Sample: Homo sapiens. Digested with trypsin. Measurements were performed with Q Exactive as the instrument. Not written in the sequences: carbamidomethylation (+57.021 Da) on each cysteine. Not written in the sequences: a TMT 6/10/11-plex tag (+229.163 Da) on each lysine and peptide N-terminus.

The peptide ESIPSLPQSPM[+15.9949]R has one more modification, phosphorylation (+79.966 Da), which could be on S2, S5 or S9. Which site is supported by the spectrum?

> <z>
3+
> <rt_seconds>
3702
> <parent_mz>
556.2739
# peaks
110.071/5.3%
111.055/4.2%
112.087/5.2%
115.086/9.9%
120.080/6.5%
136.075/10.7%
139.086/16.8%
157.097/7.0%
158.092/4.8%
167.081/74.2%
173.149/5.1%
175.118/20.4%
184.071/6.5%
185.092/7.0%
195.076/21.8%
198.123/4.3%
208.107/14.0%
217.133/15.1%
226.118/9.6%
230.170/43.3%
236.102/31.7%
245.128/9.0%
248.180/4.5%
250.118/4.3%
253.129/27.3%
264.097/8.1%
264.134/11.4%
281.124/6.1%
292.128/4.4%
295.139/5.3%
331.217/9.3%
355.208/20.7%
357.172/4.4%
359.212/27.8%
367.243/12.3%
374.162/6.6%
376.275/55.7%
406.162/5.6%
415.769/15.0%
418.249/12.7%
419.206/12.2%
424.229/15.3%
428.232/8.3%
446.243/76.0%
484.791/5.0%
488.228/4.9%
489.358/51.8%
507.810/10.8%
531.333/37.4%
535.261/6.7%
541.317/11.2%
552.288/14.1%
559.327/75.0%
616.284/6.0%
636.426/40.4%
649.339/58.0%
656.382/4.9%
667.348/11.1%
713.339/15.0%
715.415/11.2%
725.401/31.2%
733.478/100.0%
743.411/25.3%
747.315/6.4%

The peptide is ESIPSLPQS[+79.9663]PM[+15.9949]R, with the modification on S9. ion(s): y6++ at 406.162 and b5 at 743.411 | fits: S9 | does not fit: S5. On the basis of b2 at 446.243, b3 at 559.327 and b5 at 743.411, the site that fits is S9, not S2.

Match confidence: 99%
Fragment annotation: 112.09: imm(R-NH3), 158.09: y1-NH3, 175.12: y1, 230.17: cleaved tag, 331.22: a1, 355.21: y3-CH4SO, 357.17: y6-H3PO4++, 359.21: b1, 374.16: y6-CH4SO++, 406.16: y6++, 418.25: a2, 419.21: y3, 428.23: b2-H2O, 446.24: b2, 488.23: y4-H3PO4, 531.33: a3, 541.32: b3-H2O, 559.33: b3, 616.28: y5-H3PO4, 656.38: b4, 713.34: y6-H3PO4, 715.42: a5, 725.40: b5-H2O, 743.41: b5, 747.32: y6-CH4SO